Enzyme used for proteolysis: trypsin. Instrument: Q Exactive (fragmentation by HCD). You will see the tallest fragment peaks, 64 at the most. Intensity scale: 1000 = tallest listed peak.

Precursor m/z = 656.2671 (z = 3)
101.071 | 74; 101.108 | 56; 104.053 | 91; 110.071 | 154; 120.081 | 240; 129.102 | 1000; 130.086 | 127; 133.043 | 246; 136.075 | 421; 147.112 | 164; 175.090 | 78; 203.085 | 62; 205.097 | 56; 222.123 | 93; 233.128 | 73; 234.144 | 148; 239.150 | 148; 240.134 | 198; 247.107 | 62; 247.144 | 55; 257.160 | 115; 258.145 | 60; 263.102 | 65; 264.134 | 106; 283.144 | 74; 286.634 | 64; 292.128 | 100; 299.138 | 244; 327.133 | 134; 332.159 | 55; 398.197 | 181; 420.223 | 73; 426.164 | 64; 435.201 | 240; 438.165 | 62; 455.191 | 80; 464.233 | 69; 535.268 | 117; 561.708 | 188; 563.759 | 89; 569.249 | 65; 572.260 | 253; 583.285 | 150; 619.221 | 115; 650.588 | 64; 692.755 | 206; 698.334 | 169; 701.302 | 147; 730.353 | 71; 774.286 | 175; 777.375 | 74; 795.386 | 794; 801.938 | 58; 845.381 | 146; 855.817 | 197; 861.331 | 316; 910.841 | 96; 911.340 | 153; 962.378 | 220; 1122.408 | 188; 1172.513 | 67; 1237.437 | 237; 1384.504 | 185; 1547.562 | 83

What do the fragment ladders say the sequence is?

The precursor appears at m/z 656.2671 with charge 3+; its neutral mass is 1965.779 Da.

Reading from the C-terminal end, the y series starts at water plus a proton (19.018):
y1 147.112: +128.094 = K
y3 435.201: +288.089 = a gap that could be C(+57.02) + Q
y4 572.260: +137.059 = H
y5 701.302: +129.042 = E
y6 861.331: +160.029 = C(+57.02)
y7 962.378: +101.047 = T
y8 1122.408: +160.030 = C(+57.02)
y9 1237.437: +115.029 = D
y10 1384.504: +147.067 = F
y11 1547.562: +163.058 = Y
Interval from the last y ion to the full peptide (MH+): 419.22 = a stretch of undetermined residues

b series, reading in from the N-terminus, initial value a proton (1.007):
b2 257.160: +256.153 = a gap that could be K + Q
b3 420.223: +163.063 = Y
b4 583.285: +163.062 = Y
b5 730.353: +147.068 = F
b6 845.381: +115.028 = D

The steps fix (256.153 Da)YYFDC[+57.0215]TC[+57.0215]EH(288.089 Da)K, where a mass stands for residues that they leave open.

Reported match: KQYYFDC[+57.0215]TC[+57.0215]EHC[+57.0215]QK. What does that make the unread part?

Gap 256.153 -> KQ (256.154)
Gap 288.089 -> C[+57.0215]Q (288.089)
Its calculated mass is 1965.781 Da, and the precursor gives 1965.779.

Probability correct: 99%
Explained peaks:
  129.102 y1-H2O
  136.075 imm Y
  861.331 y6
  572.260 y4
  133.043 imm C(cam)
  299.138 internal-YY-CO
  435.201 y3
  120.081 b2-H2O++
  1237.437 y9
  962.378 y7
  692.755 y10++
  240.134 b2-NH3
  855.817 y12++
  561.708 y8++
  1122.408 y8
  1384.504 y10
  774.286 y11++
  147.112 y1
  110.071 imm H
  911.340 y13-NH3++
  583.285 b4
  239.150 b2-H2O
  701.302 y5
  845.381 b6
  327.133 internal-YY
  130.086 y1-NH3
  257.160 b2
  619.221 y9++
  264.134 internal-QY-CO
  292.128 internal-QY
  910.841 b13++
  1547.562 y11
  455.191 internal-QYY
  283.144 b4-H2O++
  101.071 imm Q
  420.223 b3
  730.353 b5
  263.102 internal-FD
  286.634 y4++
  426.164 internal-YFD
  650.588 prec-NH3+++
  258.145 y2-NH3
  101.108 a1